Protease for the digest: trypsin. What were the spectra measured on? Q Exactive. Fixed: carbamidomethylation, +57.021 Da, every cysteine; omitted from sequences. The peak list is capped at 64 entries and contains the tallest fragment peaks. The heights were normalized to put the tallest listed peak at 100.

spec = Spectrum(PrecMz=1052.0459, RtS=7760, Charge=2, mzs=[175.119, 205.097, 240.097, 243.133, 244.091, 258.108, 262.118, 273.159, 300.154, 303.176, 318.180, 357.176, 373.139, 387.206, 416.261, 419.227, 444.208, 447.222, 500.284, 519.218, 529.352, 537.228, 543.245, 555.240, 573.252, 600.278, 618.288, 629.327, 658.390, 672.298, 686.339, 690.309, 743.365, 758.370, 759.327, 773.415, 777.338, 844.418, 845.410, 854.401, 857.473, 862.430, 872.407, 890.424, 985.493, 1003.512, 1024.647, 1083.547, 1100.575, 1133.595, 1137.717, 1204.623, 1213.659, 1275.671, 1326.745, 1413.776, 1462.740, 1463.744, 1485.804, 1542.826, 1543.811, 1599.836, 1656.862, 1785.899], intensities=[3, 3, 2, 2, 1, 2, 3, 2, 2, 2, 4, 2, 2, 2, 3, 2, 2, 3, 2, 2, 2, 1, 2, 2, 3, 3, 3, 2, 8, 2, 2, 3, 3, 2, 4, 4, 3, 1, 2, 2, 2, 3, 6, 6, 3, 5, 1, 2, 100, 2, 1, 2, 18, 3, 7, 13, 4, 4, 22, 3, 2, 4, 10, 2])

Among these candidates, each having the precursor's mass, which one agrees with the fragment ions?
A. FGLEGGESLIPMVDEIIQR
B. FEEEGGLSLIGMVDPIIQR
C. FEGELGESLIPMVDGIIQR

A: FGLEGGESLIPMVDEIIQR.

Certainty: 0.99
Explained peaks: 175.119 (y1), 303.176 (y2), 416.261 (y3), 529.352 (y4), 658.390 (y5), 773.415 (y6), 1213.659 (y10), 1326.745 (y11), 1413.776 (y12), 1542.826 (y13), 1599.836 (y14), 1656.862 (y15), 1785.899 (y16), 205.097 (b2), 318.180 (b3), 447.222 (b4), 690.309 (b7), 777.338 (b8), 890.424 (b9), 1003.512 (b10), 1100.575 (b11), 1083.547 (y9-NH3), 672.298 (b7-H2O), 759.327 (b8-H2O), 872.407 (b9-H2O), 985.493 (b10-H2O), 419.227 (a4), 862.430 (a9), 243.133 (internal LE), 244.091 (internal EGG), 300.154 (internal GLE), 357.176 (internal GLEG)
Further peaks fit a co-eluting peptide: EQFNVPIAAFEGIQEALAR (2+, m/z 1052.05): 258.108 (b2), 519.218 (b4), 618.288 (b5), 1133.595 (y10), 1204.623 (y11), 1275.671 (y12), 1485.804 (y14)